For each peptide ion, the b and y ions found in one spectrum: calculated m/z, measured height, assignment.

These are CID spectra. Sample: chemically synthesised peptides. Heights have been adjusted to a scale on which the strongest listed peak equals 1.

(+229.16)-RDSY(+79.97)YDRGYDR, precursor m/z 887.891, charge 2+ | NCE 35
(386.271,0.10) b1+
(501.298,0.59) b2+
(510.231,0.10) y4+
(588.330,0.04) b3+
(633.279,0.01) b7++
(661.790,0.16) b8++
(666.332,0.24) y5+
(743.322,0.15) b9++
(781.359,0.03) y6+
(800.835,0.32) b10++
(994.423,0.04) b5+
(1109.450,0.94) b6+
(1265.551,0.05) b7+
(1274.484,0.34) y9+
(1389.511,0.07) y10+
(1485.636,0.10) b9+
(1600.663,1.00) b10+

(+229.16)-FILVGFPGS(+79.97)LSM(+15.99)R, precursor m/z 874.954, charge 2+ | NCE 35
(377.239,0.13) b1+
(409.186,0.02) y3+
(490.323,0.18) b2+
(495.709,0.01) y8++
(522.270,0.09) y4+
(524.220,0.03) y9++
(573.754,0.01) y10++
(603.407,0.19) b3+
(630.296,0.03) y11++
(686.838,0.09) y12++
(689.269,0.06) y5+
(702.475,0.36) b4+
(746.290,0.10) y6+
(759.497,0.33) b5+
(843.343,1.00) y7+
(906.565,0.40) b6+
(990.411,0.06) y8+
(1003.618,0.03) b7+
(1047.433,0.11) y9+
(1060.639,0.05) b8+
(1146.501,0.07) y10+
(1259.585,0.06) y11+
(1372.669,0.03) y12+

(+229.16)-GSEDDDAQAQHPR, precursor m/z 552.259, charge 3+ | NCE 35
(175.119,0.08) y1+
(205.119,0.06) y3++
(272.172,0.96) y2+
(287.192,0.04) b1+
(304.667,0.11) y5++
(368.696,0.10) y6++
(374.224,0.10) b2+
(404.215,0.82) y7++
(409.231,0.63) y3+
(461.728,0.52) y8++
(503.266,0.45) b3+
(519.242,0.51) y9++
(537.289,0.69) y4+
(576.755,0.01) y10++
(608.326,0.92) y5+
(618.293,0.69) b4+
(641.276,0.01) y11++
(684.792,0.17) y12++
(692.302,0.90) b11++
(733.320,0.55) b5+
(736.385,0.24) y6+
(740.829,0.04) b12++
(807.422,0.03) y7+
(848.347,1.00) b6+
(919.384,0.34) b7+
(1047.443,0.07) b8+
(1118.480,0.06) b9+
(1246.538,0.08) b10+

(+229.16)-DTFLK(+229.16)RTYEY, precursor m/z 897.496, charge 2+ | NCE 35
(345.197,0.06) b1+
(446.245,0.01) b2+
(532.331,0.01) b5++
(593.313,0.03) b3+
(601.343,0.02) y7++
(610.382,0.06) b6++
(660.906,0.03) b7++
(674.877,0.02) y8++
(706.397,0.04) b4+
(725.401,1.00) y9++
(731.336,0.04) y5+
(742.437,0.13) b8++
(806.959,0.53) b9++
(1063.655,0.03) b5+
(1088.594,0.03) y6+
(1201.678,0.02) y7+
(1348.746,0.02) y8+
(1449.794,0.07) y9+

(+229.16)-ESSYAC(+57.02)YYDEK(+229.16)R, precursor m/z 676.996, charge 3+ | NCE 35
(266.692,0.49) y2++
(331.213,0.91) y3++
(359.213,0.16) b1+
(388.727,0.09) y4++
(446.245,0.07) b2+
(470.258,0.05) y5++
(532.377,0.09) y2+
(533.277,0.12) b3+
(551.790,0.19) y6++
(631.805,0.07) y7++
(661.419,0.19) y3+
(667.324,0.49) y8++
(696.340,0.19) b4+
(748.856,0.12) y9++
(767.377,0.35) b5+
(776.446,0.09) y4+
(792.372,0.12) y10++
(835.888,0.93) y11++
(927.935,1.00) b11++
(939.510,0.16) y5+
(1090.471,0.16) b7+
(1102.573,0.02) y6+
(1253.535,0.07) b8+
(1262.604,0.02) y7+
(1368.562,0.44) b9+
(1497.604,0.16) b10+

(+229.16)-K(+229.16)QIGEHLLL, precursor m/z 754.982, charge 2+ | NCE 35
(495.329,0.02) y4+
(507.821,0.13) b5++
(576.351,0.81) b6++
(587.428,0.02) b1+
(624.372,0.04) y5+
(632.893,1.00) b7++
(681.393,0.02) y6+
(689.435,0.93) b8++
(715.487,0.02) b2+
(828.571,0.03) b3+
(885.592,0.02) b4+
(1014.635,0.10) b5+
(1151.694,0.01) b6+

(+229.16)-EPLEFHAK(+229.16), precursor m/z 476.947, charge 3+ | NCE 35
(292.690,0.42) y3++
(359.213,0.08) b1+
(366.224,0.50) y4++
(376.276,0.36) y1+
(430.745,0.02) y5++
(447.313,1.00) y2+
(456.266,0.03) b2+
(491.763,0.35) b6++
(527.282,0.17) b7++
(535.813,0.06) y7++
(569.350,0.08) b3+
(584.372,0.16) y3+
(698.392,0.60) b4+
(731.440,0.03) y4+
(845.461,0.44) b5+

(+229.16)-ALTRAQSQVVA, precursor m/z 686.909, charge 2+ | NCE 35
(301.207,0.03) b1+
(414.291,0.03) b2+
(435.772,0.03) b6++
(479.288,0.02) b7++
(503.282,0.01) y5+
(515.339,0.01) b3+
(536.809,0.01) y10++
(543.317,0.52) b8++
(592.851,0.90) b9++
(642.385,1.00) b10++
(671.440,0.06) b4+
(742.477,0.01) b5+
(858.479,0.02) y8+
(870.536,0.02) b6+
(957.568,0.02) b7+
(959.527,0.03) y9+
(1072.611,0.05) y10+
(1085.626,0.04) b8+
(1184.695,0.04) b9+